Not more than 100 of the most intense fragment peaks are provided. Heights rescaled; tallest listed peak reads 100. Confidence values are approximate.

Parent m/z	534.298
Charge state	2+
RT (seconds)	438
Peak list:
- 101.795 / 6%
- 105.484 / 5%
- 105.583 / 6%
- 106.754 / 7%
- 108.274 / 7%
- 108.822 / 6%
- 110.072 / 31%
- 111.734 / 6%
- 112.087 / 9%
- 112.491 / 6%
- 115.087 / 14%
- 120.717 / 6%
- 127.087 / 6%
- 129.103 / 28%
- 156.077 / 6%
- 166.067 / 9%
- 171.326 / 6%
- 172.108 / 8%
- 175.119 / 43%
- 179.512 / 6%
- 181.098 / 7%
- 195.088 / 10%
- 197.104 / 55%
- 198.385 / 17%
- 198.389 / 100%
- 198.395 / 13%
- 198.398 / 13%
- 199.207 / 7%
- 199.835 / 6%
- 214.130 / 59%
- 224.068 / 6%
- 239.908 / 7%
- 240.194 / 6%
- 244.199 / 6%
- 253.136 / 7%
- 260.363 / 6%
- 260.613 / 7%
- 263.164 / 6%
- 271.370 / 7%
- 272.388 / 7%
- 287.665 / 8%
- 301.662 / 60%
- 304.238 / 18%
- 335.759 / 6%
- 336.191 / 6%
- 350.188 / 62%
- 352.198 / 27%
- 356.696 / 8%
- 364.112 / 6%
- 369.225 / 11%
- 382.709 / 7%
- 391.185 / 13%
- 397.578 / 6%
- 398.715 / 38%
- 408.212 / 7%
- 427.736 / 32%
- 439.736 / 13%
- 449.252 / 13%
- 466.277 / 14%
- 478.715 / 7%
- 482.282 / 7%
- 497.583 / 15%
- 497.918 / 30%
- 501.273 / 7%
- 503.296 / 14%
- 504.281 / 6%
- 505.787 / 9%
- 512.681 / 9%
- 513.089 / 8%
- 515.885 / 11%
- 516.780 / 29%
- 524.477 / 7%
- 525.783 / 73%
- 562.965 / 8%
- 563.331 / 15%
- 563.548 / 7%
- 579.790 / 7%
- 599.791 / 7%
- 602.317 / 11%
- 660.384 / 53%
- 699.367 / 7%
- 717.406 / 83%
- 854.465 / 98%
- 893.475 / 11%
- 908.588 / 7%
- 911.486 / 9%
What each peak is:
ion	m/z
Imm-H	110.072
Imm-R-NH3	112.087
y1	175.119
HG internal	195.088
b2-NH3	197.104
b2	214.130
b5^2	253.136
b6^2	301.662
b7^2	350.188
y3-NH3	352.198
y3	369.225
b4-NH3	391.185
b8^2	398.715
b4	408.212
y8^2	427.736
y4-NH3	449.252
y4	466.277
y9^2	505.787
precursor-NH3^2	525.783
y5	563.331
b6	602.317
y6	660.384
b7	699.367
y7	717.406
y8	854.465
b9	893.475
Best candidate: GRHGPPPPPR 99%
Calculated monoisotopic mass: 1066.5784 Da | Cleavages seen: 9 of 9 | Taxon: Homo sapiens | Stretches of unproven order: none

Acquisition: Derived from Homo sapiens. Experimental condition: strain: HEK293; material: cells; fraction: 10. Peptides were produced with trypsin as the protease. Fragmentation by HCD.